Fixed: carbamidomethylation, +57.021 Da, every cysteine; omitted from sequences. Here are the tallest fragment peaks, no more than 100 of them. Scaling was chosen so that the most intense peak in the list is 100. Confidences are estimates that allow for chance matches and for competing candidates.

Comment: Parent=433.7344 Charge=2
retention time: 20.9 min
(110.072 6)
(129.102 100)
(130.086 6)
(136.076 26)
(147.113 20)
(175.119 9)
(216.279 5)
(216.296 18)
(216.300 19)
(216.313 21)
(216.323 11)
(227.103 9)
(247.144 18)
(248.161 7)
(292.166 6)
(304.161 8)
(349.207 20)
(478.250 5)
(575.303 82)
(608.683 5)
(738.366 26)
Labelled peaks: 147.113 (y1 +K); 248.161 (y2 +T); 349.207 (y3 +T); 478.250 (y4 +E); 575.303 (y5 +P); 738.366 (y6 +Y); 292.166 (b2 +KY); 129.102 (y1-18); 130.086 (y1-17); 227.103 (int(PE)); 136.076 (immonium Y)
ID: KYPETTK 0.99
Modifications: none
Elemental formula: C39H63N9O13
Precursor mass error: -0.3 ppm
Explained intensity: 72%
Bond coverage: 6 of 6
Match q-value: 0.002
Observed mass: 865.454 Da

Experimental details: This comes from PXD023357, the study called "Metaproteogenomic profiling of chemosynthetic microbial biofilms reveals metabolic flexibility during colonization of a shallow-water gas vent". Protein digestion was performed with trypsin.